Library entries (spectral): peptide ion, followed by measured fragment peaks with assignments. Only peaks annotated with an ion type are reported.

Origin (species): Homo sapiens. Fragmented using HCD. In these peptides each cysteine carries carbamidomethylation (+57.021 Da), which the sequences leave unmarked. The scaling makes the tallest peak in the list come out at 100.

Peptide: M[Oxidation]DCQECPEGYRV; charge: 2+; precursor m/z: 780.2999
133.043 -- 13 = imm C(cam)
199.071 -- 9 = b2-CH4SO
258.109 -- 5 = QE internal
263.070 -- 24 = b2
274.188 -- 13 = y2
284.124 -- 4 = PEG internal
289.097 -- 9 = CQ internal
359.102 -- 16 = b3-CH4SO
360.688 -- 4 = y6²⁺
405.091 -- 4 = b3-H2O
418.139 -- 9 = CQE internal
423.100 -- 30 = b3
437.251 -- 5 = y3
494.272 -- 38 = y4
551.158 -- 8 = b4
603.293 -- 5 = PEGYR internal
623.313 -- 9 = y5
680.202 -- 8 = b5
703.338 -- 9 = y6-NH3
720.368 -- 100 = y6
880.399 -- 56 = y7
991.426 -- 6 = y8-H2O
1009.441 -- 46 = y8
1119.487 -- 5 = y9-H2O
1120.473 -- 13 = y9-NH3
1137.499 -- 29 = y9
1297.528 -- 14 = y10
1412.553 -- 8 = y11
Probability: 0.99